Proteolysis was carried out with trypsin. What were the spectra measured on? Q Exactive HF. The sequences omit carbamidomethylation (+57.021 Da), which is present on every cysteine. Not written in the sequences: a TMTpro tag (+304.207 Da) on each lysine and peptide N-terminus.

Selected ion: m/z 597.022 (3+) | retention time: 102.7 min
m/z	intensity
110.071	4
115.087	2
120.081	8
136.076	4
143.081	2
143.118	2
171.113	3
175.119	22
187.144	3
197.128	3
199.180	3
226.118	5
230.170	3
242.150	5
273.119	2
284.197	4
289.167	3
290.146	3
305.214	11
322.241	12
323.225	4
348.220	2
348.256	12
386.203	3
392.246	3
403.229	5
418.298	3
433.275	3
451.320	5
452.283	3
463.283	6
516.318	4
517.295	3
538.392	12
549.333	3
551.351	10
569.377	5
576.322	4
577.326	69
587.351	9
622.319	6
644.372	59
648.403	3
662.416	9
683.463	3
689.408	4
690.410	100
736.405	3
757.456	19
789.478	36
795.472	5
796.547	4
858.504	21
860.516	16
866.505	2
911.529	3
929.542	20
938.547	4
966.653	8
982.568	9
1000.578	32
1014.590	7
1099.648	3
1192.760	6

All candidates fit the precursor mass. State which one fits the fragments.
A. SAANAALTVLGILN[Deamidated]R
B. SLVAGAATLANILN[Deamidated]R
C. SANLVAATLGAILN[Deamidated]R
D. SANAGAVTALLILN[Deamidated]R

C, that is, SANLVAATLGAILN[Deamidated]R. b and y ions matched in the spectrum: 6 for A, 5 for B, 17 for C and 7 for D.

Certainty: confident, 99%
Fragment ions:
| m/z | ion |
|---|---|
| 690.41 | b4 |
| 577.33 | b3 |
| 644.37 | y6 |
| 789.48 | b5 |
| 1000.58 | y10 |
| 175.12 | y1 |
| 858.50 | y8 |
| 929.54 | y9 |
| 757.46 | y7 |
| 860.52 | b6 |
| 305.21 | cleaved tag |
| 587.35 | y5 |
| 662.42 | a4 |
| 982.57 | y10-H2O |
| 1014.59 | b8-H2O |
| 463.28 | b2 |
| 242.15 | int VAA |
| 403.23 | y3 |
| 284.20 | int LVA |
| 516.32 | y4 |
| 392.25 | b1 |
| 386.20 | y3-NH3 |
| 911.53 | y9-H2O |
| 171.11 | int VA |
| 549.33 | a3 |
| 290.15 | y2 |
| 1099.65 | y11 |
| 143.12 | int VA-CO |
| 143.08 | int AA |
| 115.09 | int AA-CO |
| 273.12 | y2-NH3 |